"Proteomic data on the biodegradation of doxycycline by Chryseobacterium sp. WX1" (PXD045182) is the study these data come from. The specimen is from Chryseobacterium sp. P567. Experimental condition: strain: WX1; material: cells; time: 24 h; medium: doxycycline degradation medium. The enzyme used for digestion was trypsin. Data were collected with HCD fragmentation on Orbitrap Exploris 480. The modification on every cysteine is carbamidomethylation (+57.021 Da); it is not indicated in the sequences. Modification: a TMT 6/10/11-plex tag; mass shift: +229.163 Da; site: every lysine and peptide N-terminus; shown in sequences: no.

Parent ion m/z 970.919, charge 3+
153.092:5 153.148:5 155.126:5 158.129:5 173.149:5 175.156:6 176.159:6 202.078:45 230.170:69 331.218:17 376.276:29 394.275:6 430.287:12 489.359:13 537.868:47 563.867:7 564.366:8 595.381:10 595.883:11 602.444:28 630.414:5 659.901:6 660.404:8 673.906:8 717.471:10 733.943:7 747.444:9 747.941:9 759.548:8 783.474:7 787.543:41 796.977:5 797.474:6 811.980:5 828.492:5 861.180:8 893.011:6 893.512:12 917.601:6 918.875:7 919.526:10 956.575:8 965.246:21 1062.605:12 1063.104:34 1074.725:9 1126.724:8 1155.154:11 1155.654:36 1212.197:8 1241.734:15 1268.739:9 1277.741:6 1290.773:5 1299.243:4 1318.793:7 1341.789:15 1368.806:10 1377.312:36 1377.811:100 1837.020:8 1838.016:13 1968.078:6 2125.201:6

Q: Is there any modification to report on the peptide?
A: Modifications to report: none.

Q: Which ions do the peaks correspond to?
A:
230.170,whole tag
331.218,b1
376.276,y1
394.275,b3++
430.287,b2
489.359,y2
537.868,y5++
563.867,b6++
564.366,b6++ 13C
595.381,y6++
595.883,y6++ 13C
602.444,y3
659.901,y7++
660.404,y7++ 13C
673.906,b8++
717.471,y4
747.444,b9++
747.941,b9++ 13C
759.548,a3
787.543,b3
796.977,b10++
797.474,b10++ 13C
893.011,y11++
893.512,y11++ 13C
965.246,precursor-NH3+++
1062.605,y14++
1074.725,y5
1126.724,b6
1155.154,b14++
1290.773,y16++
1318.793,y7
1837.020,b12
1838.016,b12 13C

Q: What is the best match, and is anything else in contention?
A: TVKPLEYGFVEDKDILK (prob. 0.99)

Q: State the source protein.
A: Gliding motility protein GldN (gldN, A0A5R9PSZ0, Chryseobacterium indologenes), residues 49 to 65.